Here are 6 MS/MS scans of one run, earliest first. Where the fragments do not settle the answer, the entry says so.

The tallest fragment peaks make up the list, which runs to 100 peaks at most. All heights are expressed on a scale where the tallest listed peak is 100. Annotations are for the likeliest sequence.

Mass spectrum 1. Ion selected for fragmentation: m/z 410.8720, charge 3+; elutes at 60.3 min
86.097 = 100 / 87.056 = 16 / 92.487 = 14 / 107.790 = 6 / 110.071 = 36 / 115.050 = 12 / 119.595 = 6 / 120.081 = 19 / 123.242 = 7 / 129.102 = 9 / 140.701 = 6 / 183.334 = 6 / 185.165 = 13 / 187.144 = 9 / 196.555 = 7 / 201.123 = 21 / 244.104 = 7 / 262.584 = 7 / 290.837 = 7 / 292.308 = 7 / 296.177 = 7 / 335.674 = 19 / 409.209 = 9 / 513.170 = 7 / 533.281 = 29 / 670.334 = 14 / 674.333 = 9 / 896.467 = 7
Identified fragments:
imm. L/I	86.097
a2+	87.056
imm. H	110.071
b2+	115.050
imm. F	120.081
y5++	335.674
y6++	409.209
y4+	533.281
y5+	670.334
Best match: GGDIAFHFNPR
Probability correct: 90%
Other contenders: -
Calculated mass: 1229.5942 Da
Precursor mass error: +0.0 ppm
Protein's organism: Sparus aurata

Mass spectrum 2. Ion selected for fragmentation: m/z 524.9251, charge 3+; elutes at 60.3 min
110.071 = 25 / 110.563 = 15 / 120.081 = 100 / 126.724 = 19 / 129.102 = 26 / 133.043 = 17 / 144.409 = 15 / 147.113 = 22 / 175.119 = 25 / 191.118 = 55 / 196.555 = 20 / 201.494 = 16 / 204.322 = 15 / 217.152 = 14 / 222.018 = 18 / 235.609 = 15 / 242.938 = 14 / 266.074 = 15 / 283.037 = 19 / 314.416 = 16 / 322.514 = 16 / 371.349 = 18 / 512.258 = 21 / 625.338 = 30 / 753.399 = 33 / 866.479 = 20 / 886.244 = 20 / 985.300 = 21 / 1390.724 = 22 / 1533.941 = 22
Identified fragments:
imm. H	110.071
imm. F	120.081
imm. C(cam)	133.043
y1+	175.119
a2+	191.118
y4+	512.258
y5+	625.338
y6+	753.399
y7+	866.479
Best match: AFVDNC(+57.02)LQLHAER
Probability correct: 90%
Other contenders: -
Calculated mass: 1571.7515 Da
Precursor mass error: +1.3 ppm
Protein's organism: Sparus aurata

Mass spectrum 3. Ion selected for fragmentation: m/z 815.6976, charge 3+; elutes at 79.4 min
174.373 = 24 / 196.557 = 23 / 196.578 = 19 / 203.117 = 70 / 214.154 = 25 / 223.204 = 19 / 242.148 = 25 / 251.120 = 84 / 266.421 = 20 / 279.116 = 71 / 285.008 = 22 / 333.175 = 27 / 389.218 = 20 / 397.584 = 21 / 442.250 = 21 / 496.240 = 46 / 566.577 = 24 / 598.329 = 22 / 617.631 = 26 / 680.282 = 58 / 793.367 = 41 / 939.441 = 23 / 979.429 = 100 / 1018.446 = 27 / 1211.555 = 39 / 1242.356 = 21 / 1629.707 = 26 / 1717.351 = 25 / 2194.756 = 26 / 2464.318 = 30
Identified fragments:
a2+	251.120
b2+	279.116
y3+	333.175
y4+	496.240
y9+	939.441
y20-H2O++	1018.446
y12+	1211.555
Best match: FMIQGGDFSNHNGTGGESIYGEK
Probability correct: 60%
Other contenders: something unlisted [40%]

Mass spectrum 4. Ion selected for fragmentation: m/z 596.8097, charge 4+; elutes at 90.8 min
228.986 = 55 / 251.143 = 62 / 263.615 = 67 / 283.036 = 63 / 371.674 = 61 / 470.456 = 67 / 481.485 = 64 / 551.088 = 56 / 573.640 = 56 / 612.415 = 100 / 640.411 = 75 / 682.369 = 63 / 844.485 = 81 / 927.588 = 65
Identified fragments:
a6+	612.415
b6+	640.411
y6+	682.369
Best match: RVIISAPSADAPM(+15.99)FVMGVNHQK
Probability correct: 30%
Other contenders: RVIISAPSADAPMFVM(+15.99)GVNHQK [30%]; something unlisted [40%]

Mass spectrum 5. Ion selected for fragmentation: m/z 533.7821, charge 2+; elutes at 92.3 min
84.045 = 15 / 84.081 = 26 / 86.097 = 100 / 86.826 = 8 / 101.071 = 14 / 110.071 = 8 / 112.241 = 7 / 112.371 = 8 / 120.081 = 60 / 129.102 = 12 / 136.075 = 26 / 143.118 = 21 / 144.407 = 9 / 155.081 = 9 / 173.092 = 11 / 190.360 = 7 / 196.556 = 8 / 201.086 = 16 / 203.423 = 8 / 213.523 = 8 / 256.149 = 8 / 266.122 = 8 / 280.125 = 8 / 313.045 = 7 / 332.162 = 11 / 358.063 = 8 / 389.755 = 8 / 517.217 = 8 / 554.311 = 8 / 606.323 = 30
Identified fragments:
imm. E-H2O	84.045
imm. K-NH3	84.081
imm. L/I	86.097
imm. F	120.081
y1-H2O+	129.102
a2+	173.092
b2+	201.086
internal-PFS	332.162
y6+	606.323
Best match: EAFLPFSAGK
Probability correct: 60%
Other contenders: something unlisted [40%]

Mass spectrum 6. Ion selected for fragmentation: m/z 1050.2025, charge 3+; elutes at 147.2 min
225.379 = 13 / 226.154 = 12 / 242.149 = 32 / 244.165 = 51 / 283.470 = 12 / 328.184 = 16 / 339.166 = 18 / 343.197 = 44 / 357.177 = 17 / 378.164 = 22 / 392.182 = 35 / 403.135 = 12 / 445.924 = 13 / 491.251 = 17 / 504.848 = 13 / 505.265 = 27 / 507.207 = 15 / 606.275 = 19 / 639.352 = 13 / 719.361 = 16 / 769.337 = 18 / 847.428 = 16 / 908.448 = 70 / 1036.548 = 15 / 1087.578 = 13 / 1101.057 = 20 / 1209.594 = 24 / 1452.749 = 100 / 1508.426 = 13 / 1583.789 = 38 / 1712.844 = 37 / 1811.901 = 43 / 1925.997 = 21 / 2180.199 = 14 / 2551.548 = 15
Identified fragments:
y2-H2O+	226.154
internal-LQ	242.149
y2+	244.165
internal-VDL	328.184
b3+	343.197
internal-QLD	357.177
internal-DYV	378.164
internal-LDY	392.182
internal-LDYV	491.251
internal-DLYI	505.265
y5+	639.352
y8+	908.448
y9+	1036.548
y13+	1452.749
y14+	1583.789
y15+	1712.844
y16+	1811.901
Best match: TLQLDYVDLYIVEMPTAFKPGDTFFPK
Probability correct: 90%
Other contenders: -
Calculated mass: 3147.5879 Da
Precursor mass error: -0.7 ppm
Protein's organism: Sparus aurata

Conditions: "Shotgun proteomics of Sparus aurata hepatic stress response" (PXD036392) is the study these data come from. Source organism: Sparus aurata. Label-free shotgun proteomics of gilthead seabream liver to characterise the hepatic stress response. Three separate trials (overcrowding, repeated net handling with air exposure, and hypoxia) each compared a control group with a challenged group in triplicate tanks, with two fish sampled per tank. Recorded for this sample: material: liver; trial: overcrowding; time: 54 days. Enzyme: trypsin. Instrument for these spectra: Q Exactive.